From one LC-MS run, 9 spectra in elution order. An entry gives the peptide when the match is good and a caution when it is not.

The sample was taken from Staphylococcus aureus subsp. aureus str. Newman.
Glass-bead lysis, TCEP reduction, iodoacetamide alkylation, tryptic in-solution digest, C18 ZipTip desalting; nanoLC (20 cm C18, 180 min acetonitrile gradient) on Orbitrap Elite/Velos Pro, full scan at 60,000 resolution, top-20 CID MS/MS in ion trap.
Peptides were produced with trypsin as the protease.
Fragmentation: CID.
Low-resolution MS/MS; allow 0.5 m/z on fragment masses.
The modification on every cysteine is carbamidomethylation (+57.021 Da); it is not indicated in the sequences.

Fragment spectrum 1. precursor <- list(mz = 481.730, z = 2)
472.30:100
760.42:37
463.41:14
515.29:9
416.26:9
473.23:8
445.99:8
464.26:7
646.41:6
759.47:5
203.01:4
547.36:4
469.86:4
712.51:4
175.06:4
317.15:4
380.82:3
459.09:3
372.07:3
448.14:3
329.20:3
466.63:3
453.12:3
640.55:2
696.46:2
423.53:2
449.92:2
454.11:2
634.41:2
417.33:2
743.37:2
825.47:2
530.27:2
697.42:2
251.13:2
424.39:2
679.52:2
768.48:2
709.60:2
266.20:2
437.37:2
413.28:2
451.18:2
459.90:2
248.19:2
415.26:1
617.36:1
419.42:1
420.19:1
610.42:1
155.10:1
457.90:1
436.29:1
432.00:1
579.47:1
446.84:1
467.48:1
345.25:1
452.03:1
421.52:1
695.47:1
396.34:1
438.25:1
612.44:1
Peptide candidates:
- AMNMVSSSK[Label:13C(6)15N(2)] | secure
Modified residues: a heavy SILAC label on K9 | Organism: Staphylococcus aureus
Peak identities:
472.30:100 (parent-H2O^2)
760.42:37 (y7)
463.41:14 (?)
515.29:9 (y5)
416.26:9 (y4)
473.23:8 (?)
445.99:8 (y8^2)
464.26:7 (?)
646.41:6 (y6)
759.47:5 (?)
203.01:4 (b2)
547.36:4 (b5)
469.86:4 (?)
712.51:4 (?)
175.06:4 (a2)
317.15:4 (b3)
380.82:3 (y7^2)
459.09:3 (?)
372.07:3 (?)
448.14:3 (b4)
329.20:3 (y3)
466.63:3 (?)
453.12:3 (?)
640.55:2 (?)
696.46:2 (?)
423.53:2 (?)
449.92:2 (?)
454.11:2 (?)
634.41:2 (b6)
417.33:2 (y4+i)
743.37:2 (y7-NH3)
825.47:2 (?)
530.27:2 (b5-NH3)
697.42:2 (?)
251.13:2 (?)
424.39:2 (?)
679.52:2 (?)
768.48:2 (?)
709.60:2 (?)
266.20:2 (?)
437.37:2 (?)
413.28:2 (?)
451.18:2 (?)
459.90:2 (?)
248.19:2 (?)
415.26:1 (?)
617.36:1 (?)
419.42:1 (?)
420.19:1 (?)
610.42:1 (?)
155.10:1 (?)
457.90:1 (?)
436.29:1 (?)
432.00:1 (?)
579.47:1 (?)
446.84:1 (?)
467.48:1 (?)
345.25:1 (?)
452.03:1 (?)
421.52:1 (?)
695.47:1 (?)
396.34:1 (?)
438.25:1 (?)
612.44:1 (?)

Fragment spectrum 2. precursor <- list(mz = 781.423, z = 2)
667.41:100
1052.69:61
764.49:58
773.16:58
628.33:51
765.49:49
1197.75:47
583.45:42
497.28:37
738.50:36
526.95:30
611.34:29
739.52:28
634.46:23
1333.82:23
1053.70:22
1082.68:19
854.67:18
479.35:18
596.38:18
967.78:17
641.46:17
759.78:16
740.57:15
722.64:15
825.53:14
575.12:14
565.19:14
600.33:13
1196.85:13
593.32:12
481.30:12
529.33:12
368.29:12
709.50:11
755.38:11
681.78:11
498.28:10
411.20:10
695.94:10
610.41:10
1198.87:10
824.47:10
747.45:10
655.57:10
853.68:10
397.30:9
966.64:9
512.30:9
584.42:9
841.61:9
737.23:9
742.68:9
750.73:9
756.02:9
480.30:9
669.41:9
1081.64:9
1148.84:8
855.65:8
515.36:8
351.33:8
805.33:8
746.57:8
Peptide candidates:
- TQK[Label:13C(6)15N(2)]DDLDSGIQVVK[Label:13C(6)15N(2)] | uncertain
Peak identities:
667.41:100 (?)
1052.69:61 (?)
764.49:58 (?)
773.16:58 (?)
628.33:51 (?)
765.49:49 (?)
1197.75:47 (?)
583.45:42 (?)
497.28:37 (?)
738.50:36 (y7)
526.95:30 (?)
611.34:29 (?)
739.52:28 (?)
634.46:23 (y6-NH3)
1333.82:23 (?)
1053.70:22 (?)
1082.68:19 (?)
854.67:18 (?)
479.35:18 (?)
596.38:18 (b5)
967.78:17 (?)
641.46:17 (?)
759.78:16 (?)
740.57:15 (?)
722.64:15 (?)
825.53:14 (?)
575.12:14 (?)
565.19:14 (?)
600.33:13 (?)
1196.85:13 (?)
593.32:12 (?)
481.30:12 (y4 or b4)
529.33:12 (?)
368.29:12 (?)
709.50:11 (b6)
755.38:11 (?)
681.78:11 (?)
498.28:10 (?)
411.20:10 (?)
695.94:10 (?)
610.41:10 (?)
1198.87:10 (?)
824.47:10 (b7)
747.45:10 (?)
655.57:10 (?)
853.68:10 (y8)
397.30:9 (?)
966.64:9 (y9)
512.30:9 (?)
584.42:9 (?)
841.61:9 (?)
737.23:9 (?)
742.68:9 (?)
750.73:9 (?)
756.02:9 (?)
480.30:9 (?)
669.41:9 (?)
1081.64:9 (y10 or b10)
1148.84:8 (?)
855.65:8 (?)
515.36:8 (?)
351.33:8 (?)
805.33:8 (?)
746.57:8 (?)

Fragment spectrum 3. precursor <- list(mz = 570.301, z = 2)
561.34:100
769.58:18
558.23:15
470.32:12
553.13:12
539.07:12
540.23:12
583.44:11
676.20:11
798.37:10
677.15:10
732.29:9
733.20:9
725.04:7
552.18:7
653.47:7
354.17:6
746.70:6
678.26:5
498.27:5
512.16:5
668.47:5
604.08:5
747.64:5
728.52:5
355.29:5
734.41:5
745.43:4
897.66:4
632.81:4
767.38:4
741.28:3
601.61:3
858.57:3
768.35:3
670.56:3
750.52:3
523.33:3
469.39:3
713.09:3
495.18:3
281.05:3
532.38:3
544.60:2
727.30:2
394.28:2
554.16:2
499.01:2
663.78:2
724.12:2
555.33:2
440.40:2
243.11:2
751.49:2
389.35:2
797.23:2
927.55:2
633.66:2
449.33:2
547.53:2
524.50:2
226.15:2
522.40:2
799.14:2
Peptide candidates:
- QNQWLDSLK[Label:13C(6)15N(2)] | secure
Modified residues: a heavy SILAC label on K9 | Organism: Staphylococcus aureus
Peak identities:
561.34:100 (parent-H2O^2)
769.58:18 (y6)
558.23:15 (?)
470.32:12 (y4)
553.13:12 (?)
539.07:12 (?)
540.23:12 (?)
583.44:11 (y5)
676.20:11 (?)
798.37:10 (?)
677.15:10 (?)
732.29:9 (?)
733.20:9 (?)
725.04:7 (?)
552.18:7 (?)
653.47:7 (b5-NH3)
354.17:6 (b3-NH3)
746.70:6 (?)
678.26:5 (?)
498.27:5 (?)
512.16:5 (?)
668.47:5 (?)
604.08:5 (?)
747.64:5 (?)
728.52:5 (?)
355.29:5 (?)
734.41:5 (?)
745.43:4 (?)
897.66:4 (y7)
632.81:4 (?)
767.38:4 (b6-H2O)
741.28:3 (?)
601.61:3 (?)
858.57:3 (?)
768.35:3 (?)
670.56:3 (b5)
750.52:3 (?)
523.33:3 (?)
469.39:3 (?)
713.09:3 (?)
495.18:3 (?)
281.05:3 (?)
532.38:3 (?)
544.60:2 (?)
727.30:2 (?)
394.28:2 (?)
554.16:2 (?)
499.01:2 (?)
663.78:2 (?)
724.12:2 (?)
555.33:2 (?)
440.40:2 (?)
243.11:2 (?)
751.49:2 (?)
389.35:2 (?)
797.23:2 (?)
927.55:2 (?)
633.66:2 (?)
449.33:2 (?)
547.53:2 (?)
524.50:2 (?)
226.15:2 (?)
522.40:2 (?)
799.14:2 (?)

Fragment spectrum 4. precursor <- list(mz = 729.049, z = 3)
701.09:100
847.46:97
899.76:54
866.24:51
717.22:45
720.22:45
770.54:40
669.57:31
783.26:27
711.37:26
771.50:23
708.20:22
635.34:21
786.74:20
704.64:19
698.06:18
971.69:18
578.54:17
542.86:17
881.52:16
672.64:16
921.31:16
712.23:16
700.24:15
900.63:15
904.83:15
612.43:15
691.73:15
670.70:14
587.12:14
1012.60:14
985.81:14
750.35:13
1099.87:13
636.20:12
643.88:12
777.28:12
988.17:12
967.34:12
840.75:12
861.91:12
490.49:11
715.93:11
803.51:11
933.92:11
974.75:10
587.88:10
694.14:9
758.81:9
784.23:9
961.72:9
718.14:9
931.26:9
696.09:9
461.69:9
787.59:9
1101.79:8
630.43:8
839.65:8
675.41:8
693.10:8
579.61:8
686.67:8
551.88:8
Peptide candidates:
- EK[Label:13C(6)15N(2)]YGINFNQALETGGVMLGK[Label:13C(6)15N(2)] | probable
Modified residues: a heavy SILAC label on K2 and a heavy SILAC label on K20 | Organism: Staphylococcus aureus
Peak identities:
701.09:100 (?)
847.46:97 (?)
899.76:54 (y9)
866.24:51 (?)
717.22:45 (?)
720.22:45 (?)
770.54:40 (y8)
669.57:31 (y7)
783.26:27 (?)
711.37:26 (?)
771.50:23 (y8+i)
708.20:22 (?)
635.34:21 (?)
786.74:20 (?)
704.64:19 (?)
698.06:18 (?)
971.69:18 (?)
578.54:17 (?)
542.86:17 (?)
881.52:16 (?)
672.64:16 (?)
921.31:16 (?)
712.23:16 (?)
700.24:15 (?)
900.63:15 (y9+i)
904.83:15 (?)
612.43:15 (y6)
691.73:15 (?)
670.70:14 (y7+i)
587.12:14 (?)
1012.60:14 (y10)
985.81:14 (?)
750.35:13 (?)
1099.87:13 (?)
636.20:12 (?)
643.88:12 (b11^2)
777.28:12 (?)
988.17:12 (?)
967.34:12 (?)
840.75:12 (?)
861.91:12 (?)
490.49:11 (?)
715.93:11 (?)
803.51:11 (?)
933.92:11 (?)
974.75:10 (b8)
587.88:10 (?)
694.14:9 (?)
758.81:9 (?)
784.23:9 (?)
961.72:9 (?)
718.14:9 (?)
931.26:9 (b17^2)
696.09:9 (?)
461.69:9 (?)
787.59:9 (?)
1101.79:8 (?)
630.43:8 (?)
839.65:8 (?)
675.41:8 (?)
693.10:8 (?)
579.61:8 (?)
686.67:8 (?)
551.88:8 (?)

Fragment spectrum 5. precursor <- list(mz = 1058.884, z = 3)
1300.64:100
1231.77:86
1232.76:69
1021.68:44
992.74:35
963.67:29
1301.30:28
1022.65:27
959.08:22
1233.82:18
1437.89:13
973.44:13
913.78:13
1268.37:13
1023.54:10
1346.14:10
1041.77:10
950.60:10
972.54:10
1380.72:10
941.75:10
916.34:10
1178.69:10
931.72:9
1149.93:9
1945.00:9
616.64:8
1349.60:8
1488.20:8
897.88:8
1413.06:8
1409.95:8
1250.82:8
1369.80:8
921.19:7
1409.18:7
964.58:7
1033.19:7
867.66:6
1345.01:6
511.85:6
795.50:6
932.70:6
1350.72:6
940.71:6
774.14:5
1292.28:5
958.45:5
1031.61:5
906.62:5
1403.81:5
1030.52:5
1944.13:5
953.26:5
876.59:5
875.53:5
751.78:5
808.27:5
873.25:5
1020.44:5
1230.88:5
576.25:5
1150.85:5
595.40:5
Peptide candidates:
- SLTGGCPM[Oxidation]GPYIVTK[Label:13C(6)15N(2)]DELPLPENVNIVTK[Label:13C(6)15N(2)] | probable
Modified residues: oxidation on M8, a heavy SILAC label on K15 and a heavy SILAC label on K29 | Organism: Staphylococcus aureus
Peak identities:
1300.64:100 (y23^2)
1231.77:86 (y11)
1232.76:69 (y11+i)
1021.68:44 (y9)
992.74:35 (?)
963.67:29 (?)
1301.30:28 (?)
1022.65:27 (y9+i)
959.08:22 (?)
1233.82:18 (?)
1437.89:13 (?)
973.44:13 (?)
913.78:13 (y16^2)
1268.37:13 (?)
1023.54:10 (?)
1346.14:10 (?)
1041.77:10 (?)
950.60:10 (?)
972.54:10 (b18^2)
1380.72:10 (?)
941.75:10 (?)
916.34:10 (b17^2)
1178.69:10 (?)
931.72:9 (?)
1149.93:9 (y20^2)
1945.00:9 (?)
616.64:8 (y11^2)
1349.60:8 (b13)
1488.20:8 (y27^2)
897.88:8 (?)
1413.06:8 (?)
1409.95:8 (?)
1250.82:8 (?)
1369.80:8 (?)
921.19:7 (?)
1409.18:7 (?)
964.58:7 (?)
1033.19:7 (?)
867.66:6 (?)
1345.01:6 (?)
511.85:6 (?)
795.50:6 (y7)
932.70:6 (?)
1350.72:6 (b13+i)
940.71:6 (?)
774.14:5 (?)
1292.28:5 (?)
958.45:5 (?)
1031.61:5 (?)
906.62:5 (y8-H2O)
1403.81:5 (?)
1030.52:5 (?)
1944.13:5 (b18)
953.26:5 (?)
876.59:5 (?)
875.53:5 (?)
751.78:5 (?)
808.27:5 (?)
873.25:5 (?)
1020.44:5 (?)
1230.88:5 (?)
576.25:5 (b6)
1150.85:5 (?)
595.40:5 (?)

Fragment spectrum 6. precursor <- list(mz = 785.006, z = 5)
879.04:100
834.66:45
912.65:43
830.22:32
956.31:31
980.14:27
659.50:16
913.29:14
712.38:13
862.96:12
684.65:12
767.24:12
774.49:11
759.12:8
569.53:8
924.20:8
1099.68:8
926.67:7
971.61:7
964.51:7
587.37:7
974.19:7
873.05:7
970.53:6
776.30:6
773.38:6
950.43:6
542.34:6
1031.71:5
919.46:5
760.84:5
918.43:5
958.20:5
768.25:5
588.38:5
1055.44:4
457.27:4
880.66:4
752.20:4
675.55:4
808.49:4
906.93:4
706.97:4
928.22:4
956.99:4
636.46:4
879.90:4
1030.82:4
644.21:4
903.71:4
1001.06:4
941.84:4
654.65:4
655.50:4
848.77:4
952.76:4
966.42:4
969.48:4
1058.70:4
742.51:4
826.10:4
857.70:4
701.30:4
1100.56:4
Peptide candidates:
- QVFVIPGNEAMTPIAEVHTEISEPDHQAILDFAK[Label:13C(6)15N(2)]R[Label:13C(6)15N(4)] | favoured
Peak identities:
879.04:100 (y23^3)
834.66:45 (?)
912.65:43 (y24^3)
830.22:32 (?)
956.31:31 (y25^3)
980.14:27 (y26^3)
659.50:16 (?)
913.29:14 (?)
712.38:13 (?)
862.96:12 (?)
684.65:12 (b6)
767.24:12 (y6)
774.49:11 (?)
759.12:8 (?)
569.53:8 (?)
924.20:8 (?)
1099.68:8 (?)
926.67:7 (?)
971.61:7 (?)
964.51:7 (?)
587.37:7 (b5)
974.19:7 (?)
873.05:7 (?)
970.53:6 (?)
776.30:6 (?)
773.38:6 (?)
950.43:6 (?)
542.34:6 (?)
1031.71:5 (?)
919.46:5 (?)
760.84:5 (?)
918.43:5 (?)
958.20:5 (?)
768.25:5 (y6+i)
588.38:5 (?)
1055.44:4 (?)
457.27:4 (?)
880.66:4 (y7)
752.20:4 (?)
675.55:4 (?)
808.49:4 (?)
906.93:4 (?)
706.97:4 (?)
928.22:4 (?)
956.99:4 (?)
636.46:4 (?)
879.90:4 (?)
1030.82:4 (?)
644.21:4 (?)
903.71:4 (?)
1001.06:4 (?)
941.84:4 (?)
654.65:4 (?)
655.50:4 (?)
848.77:4 (?)
952.76:4 (?)
966.42:4 (?)
969.48:4 (?)
1058.70:4 (?)
742.51:4 (?)
826.10:4 (?)
857.70:4 (?)
701.30:4 (?)
1100.56:4 (?)

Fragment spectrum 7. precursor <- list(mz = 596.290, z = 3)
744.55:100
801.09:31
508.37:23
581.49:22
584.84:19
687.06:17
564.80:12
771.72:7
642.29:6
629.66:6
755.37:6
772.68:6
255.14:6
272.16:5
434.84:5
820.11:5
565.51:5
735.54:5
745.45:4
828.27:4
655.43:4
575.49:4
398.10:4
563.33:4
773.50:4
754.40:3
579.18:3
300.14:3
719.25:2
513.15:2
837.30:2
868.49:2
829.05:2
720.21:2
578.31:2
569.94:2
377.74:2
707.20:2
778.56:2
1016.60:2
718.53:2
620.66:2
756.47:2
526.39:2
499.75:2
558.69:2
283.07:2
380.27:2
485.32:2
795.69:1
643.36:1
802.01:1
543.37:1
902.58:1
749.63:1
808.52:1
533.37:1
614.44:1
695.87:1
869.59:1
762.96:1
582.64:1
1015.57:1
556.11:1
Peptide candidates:
- WLDDELFNVEHFSK[Label:13C(6)15N(2)] | secure
Modified residues: a heavy SILAC label on K14 | Organism: Staphylococcus aureus
Peak identities:
744.55:100 (y12^2)
801.09:31 (y13^2)
508.37:23 (?)
581.49:22 (?)
584.84:19 (?)
687.06:17 (y11^2)
564.80:12 (y9^2)
771.72:7 (?)
642.29:6 (?)
629.66:6 (?)
755.37:6 (?)
772.68:6 (?)
255.14:6 (?)
272.16:5 (a2)
434.84:5 (y7^2)
820.11:5 (?)
565.51:5 (?)
735.54:5 (?)
745.45:4 (?)
828.27:4 (?)
655.43:4 (y5)
575.49:4 (?)
398.10:4 (?)
563.33:4 (?)
773.50:4 (?)
754.40:3 (?)
579.18:3 (?)
300.14:3 (b2)
719.25:2 (?)
513.15:2 (?)
837.30:2 (?)
868.49:2 (y7)
829.05:2 (?)
720.21:2 (?)
578.31:2 (?)
569.94:2 (?)
377.74:2 (?)
707.20:2 (?)
778.56:2 (?)
1016.60:2 (?)
718.53:2 (?)
620.66:2 (?)
756.47:2 (?)
526.39:2 (?)
499.75:2 (?)
558.69:2 (?)
283.07:2 (?)
380.27:2 (?)
485.32:2 (?)
795.69:1 (?)
643.36:1 (?)
802.01:1 (?)
543.37:1 (?)
902.58:1 (?)
749.63:1 (?)
808.52:1 (?)
533.37:1 (?)
614.44:1 (?)
695.87:1 (?)
869.59:1 (y7+i)
762.96:1 (?)
582.64:1 (?)
1015.57:1 (?)
556.11:1 (?)

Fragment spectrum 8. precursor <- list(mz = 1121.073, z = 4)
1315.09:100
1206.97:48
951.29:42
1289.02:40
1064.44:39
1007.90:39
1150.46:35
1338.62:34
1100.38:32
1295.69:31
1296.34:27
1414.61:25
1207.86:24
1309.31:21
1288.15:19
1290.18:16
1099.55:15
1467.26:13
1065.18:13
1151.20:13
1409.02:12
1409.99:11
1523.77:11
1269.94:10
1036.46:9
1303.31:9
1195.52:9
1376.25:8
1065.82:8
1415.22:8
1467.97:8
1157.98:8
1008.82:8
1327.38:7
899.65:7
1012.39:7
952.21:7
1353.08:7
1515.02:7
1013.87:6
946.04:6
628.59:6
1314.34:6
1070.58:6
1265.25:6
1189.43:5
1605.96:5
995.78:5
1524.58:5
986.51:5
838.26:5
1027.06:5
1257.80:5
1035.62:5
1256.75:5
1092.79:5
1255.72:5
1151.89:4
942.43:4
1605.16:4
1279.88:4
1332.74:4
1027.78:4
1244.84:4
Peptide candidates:
- QIDIAGPGFINFYLDNQYLTAIIPEAIEK[Label:13C(6)15N(2)]GDQFGHVNESK[Label:13C(6)15N(2)] | probable
Modified residues: a heavy SILAC label on K29 and a heavy SILAC label on K40 | Organism: Staphylococcus aureus
Peak identities:
1315.09:100 (?)
1206.97:48 (y22^2)
951.29:42 (y17^2)
1289.02:40 (?)
1064.44:39 (y19^2 or y28-H2O^3)
1007.90:39 (y18^2)
1150.46:35 (y21^2)
1338.62:34 (?)
1100.38:32 (?)
1295.69:31 (y34^3)
1296.34:27 (?)
1414.61:25 (?)
1207.86:24 (?)
1309.31:21 (?)
1288.15:19 (y23^2)
1290.18:16 (?)
1099.55:15 (y20^2)
1467.26:13 (?)
1065.18:13 (?)
1151.20:13 (?)
1409.02:12 (y25^2)
1409.99:11 (?)
1523.77:11 (y27^2)
1269.94:10 (?)
1036.46:9 (y9-NH3)
1303.31:9 (?)
1195.52:9 (?)
1376.25:8 (?)
1065.82:8 (?)
1415.22:8 (?)
1467.97:8 (?)
1157.98:8 (?)
1008.82:8 (?)
1327.38:7 (?)
899.65:7 (b9)
1012.39:7 (b10)
952.21:7 (?)
1353.08:7 (?)
1515.02:7 (?)
1013.87:6 (?)
946.04:6 (?)
628.59:6 (?)
1314.34:6 (?)
1070.58:6 (?)
1265.25:6 (?)
1189.43:5 (?)
1605.96:5 (?)
995.78:5 (?)
1524.58:5 (?)
986.51:5 (?)
838.26:5 (?)
1027.06:5 (?)
1257.80:5 (?)
1035.62:5 (?)
1256.75:5 (?)
1092.79:5 (?)
1255.72:5 (b12-H2O)
1151.89:4 (?)
942.43:4 (?)
1605.16:4 (?)
1279.88:4 (?)
1332.74:4 (?)
1027.78:4 (?)
1244.84:4 (?)

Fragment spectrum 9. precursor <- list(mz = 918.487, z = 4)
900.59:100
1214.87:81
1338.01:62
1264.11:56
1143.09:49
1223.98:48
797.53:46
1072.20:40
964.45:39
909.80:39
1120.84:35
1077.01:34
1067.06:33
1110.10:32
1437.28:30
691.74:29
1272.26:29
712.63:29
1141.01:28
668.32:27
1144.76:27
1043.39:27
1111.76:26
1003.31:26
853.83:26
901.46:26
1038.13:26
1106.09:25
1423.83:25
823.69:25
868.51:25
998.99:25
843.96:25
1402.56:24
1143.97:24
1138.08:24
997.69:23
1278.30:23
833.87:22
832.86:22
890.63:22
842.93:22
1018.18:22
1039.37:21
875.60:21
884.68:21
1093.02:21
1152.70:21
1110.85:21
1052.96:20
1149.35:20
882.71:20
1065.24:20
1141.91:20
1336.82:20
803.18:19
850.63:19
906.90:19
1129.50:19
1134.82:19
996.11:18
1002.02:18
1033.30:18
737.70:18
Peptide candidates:
- TDLINAVAEQADLTK[Label:13C(6)15N(2)]K[Label:13C(6)15N(2)]EAGSAVDAVFESIQNSLAK[Label:13C(6)15N(2)] | probable
Modified residues: a heavy SILAC label on K15, a heavy SILAC label on K16 and a heavy SILAC label on K35 | Organism: Staphylococcus aureus
Peak identities:
900.59:100 (?)
1214.87:81 (b24^2)
1338.01:62 (b26^2)
1264.11:56 (b25^2)
1143.09:49 (?)
1223.98:48 (?)
797.53:46 (?)
1072.20:40 (b21^2)
964.45:39 (b18^2 or b28^3)
909.80:39 (?)
1120.84:35 (?)
1077.01:34 (y31^3)
1067.06:33 (?)
1110.10:32 (?)
1437.28:30 (y27^2)
691.74:29 (?)
1272.26:29 (?)
712.63:29 (?)
1141.01:28 (?)
668.32:27 (y6)
1144.76:27 (y10)
1043.39:27 (?)
1111.76:26 (?)
1003.31:26 (?)
853.83:26 (?)
901.46:26 (?)
1038.13:26 (?)
1106.09:25 (?)
1423.83:25 (?)
823.69:25 (?)
868.51:25 (y8)
998.99:25 (?)
843.96:25 (?)
1402.56:24 (b27^2)
1143.97:24 (?)
1138.08:24 (?)
997.69:23 (y9)
1278.30:23 (?)
833.87:22 (?)
832.86:22 (?)
890.63:22 (?)
842.93:22 (?)
1018.18:22 (?)
1039.37:21 (?)
875.60:21 (?)
884.68:21 (?)
1093.02:21 (?)
1152.70:21 (?)
1110.85:21 (?)
1052.96:20 (?)
1149.35:20 (?)
882.71:20 (?)
1065.24:20 (?)
1141.91:20 (?)
1336.82:20 (?)
803.18:19 (?)
850.63:19 (?)
906.90:19 (?)
1129.50:19 (?)
1134.82:19 (?)
996.11:18 (?)
1002.02:18 (?)
1033.30:18 (?)
737.70:18 (?)